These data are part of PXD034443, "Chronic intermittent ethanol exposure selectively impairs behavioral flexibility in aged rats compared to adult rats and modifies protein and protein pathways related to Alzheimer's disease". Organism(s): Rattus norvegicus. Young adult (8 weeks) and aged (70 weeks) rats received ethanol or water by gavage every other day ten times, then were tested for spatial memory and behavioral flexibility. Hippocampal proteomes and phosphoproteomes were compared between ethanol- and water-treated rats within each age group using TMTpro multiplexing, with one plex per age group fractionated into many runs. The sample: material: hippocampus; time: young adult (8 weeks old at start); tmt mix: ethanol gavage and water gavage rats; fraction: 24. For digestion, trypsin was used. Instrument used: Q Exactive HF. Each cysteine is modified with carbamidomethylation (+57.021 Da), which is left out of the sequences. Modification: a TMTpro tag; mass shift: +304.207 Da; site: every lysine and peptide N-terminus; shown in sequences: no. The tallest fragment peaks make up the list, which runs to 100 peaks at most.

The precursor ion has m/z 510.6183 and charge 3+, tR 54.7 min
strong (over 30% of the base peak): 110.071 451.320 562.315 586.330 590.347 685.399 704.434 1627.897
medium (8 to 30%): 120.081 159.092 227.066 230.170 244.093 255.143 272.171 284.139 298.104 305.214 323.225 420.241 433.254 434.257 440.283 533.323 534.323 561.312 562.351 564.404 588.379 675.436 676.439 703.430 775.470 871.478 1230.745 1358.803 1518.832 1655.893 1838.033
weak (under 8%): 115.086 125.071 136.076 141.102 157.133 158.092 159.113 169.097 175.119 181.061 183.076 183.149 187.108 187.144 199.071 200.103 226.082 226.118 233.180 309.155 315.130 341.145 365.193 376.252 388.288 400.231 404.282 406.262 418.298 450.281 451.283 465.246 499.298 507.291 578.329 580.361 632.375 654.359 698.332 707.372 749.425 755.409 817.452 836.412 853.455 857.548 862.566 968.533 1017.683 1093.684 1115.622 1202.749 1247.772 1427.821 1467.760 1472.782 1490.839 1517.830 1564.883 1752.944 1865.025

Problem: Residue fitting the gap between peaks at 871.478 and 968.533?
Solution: Difference 97.055, in line with proline (P) (residue mass 97.053).

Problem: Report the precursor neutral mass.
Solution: 1528.833 Da, found by subtracting 1.00728 from the m/z and multiplying the difference by 3.

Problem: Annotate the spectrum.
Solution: 175.119 = y1 +R; 272.171 = y2 +P; 400.231 = y3 +Q; 499.298 = y4 +V; 586.330 = y5 +S; 685.399 = y6 +V; 871.478 = y7 +W; 968.533 = y8 +P; 434.257 = b1 +E; 562.315 = b2 +Q; 158.092 = y1-NH3; 255.143 = y2-NH3; 406.262 = a1; 534.323 = a2; 159.092 = imm. W; 305.214 = intact tag

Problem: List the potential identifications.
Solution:
  EQPWVSVQPR - firm

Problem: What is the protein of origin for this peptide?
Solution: Cytoplasmic dynein 1 heavy chain 1 (Dync1h1, P38650), residues 1346 to 1355 (not unique: other genes encoding it, 1).

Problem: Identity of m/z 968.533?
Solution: The ion y8 accounts for m/z 968.533: the last 8 residues (PWVSVQPR), charge 1+.